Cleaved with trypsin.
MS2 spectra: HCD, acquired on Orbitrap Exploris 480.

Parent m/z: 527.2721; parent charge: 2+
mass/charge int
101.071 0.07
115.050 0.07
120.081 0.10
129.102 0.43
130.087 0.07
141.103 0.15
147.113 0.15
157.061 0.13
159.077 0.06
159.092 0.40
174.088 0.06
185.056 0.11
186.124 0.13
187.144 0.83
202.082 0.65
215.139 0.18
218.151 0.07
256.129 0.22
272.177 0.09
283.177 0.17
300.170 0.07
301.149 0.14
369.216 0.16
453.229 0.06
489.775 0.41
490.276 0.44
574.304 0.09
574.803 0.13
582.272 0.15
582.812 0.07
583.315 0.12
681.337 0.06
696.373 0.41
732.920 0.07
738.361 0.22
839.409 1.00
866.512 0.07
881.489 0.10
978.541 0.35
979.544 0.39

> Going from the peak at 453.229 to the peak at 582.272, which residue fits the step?
Delta = 129.043; match: glutamate (E) (residue mass 129.043).

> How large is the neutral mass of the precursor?
1052.530 Da [(m/z − 1.00728) × 2].

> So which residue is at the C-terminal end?
Residue: arginine (R).

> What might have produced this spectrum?
TITGVEMFR
Assignment confidence: highly likely

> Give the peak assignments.
y3 (453.229); y4 (582.272); y5 (681.337); y6 (738.361); y7 (839.409); b2 (215.139); b6-H2O (583.315); a2 (187.144); immonium F (120.081)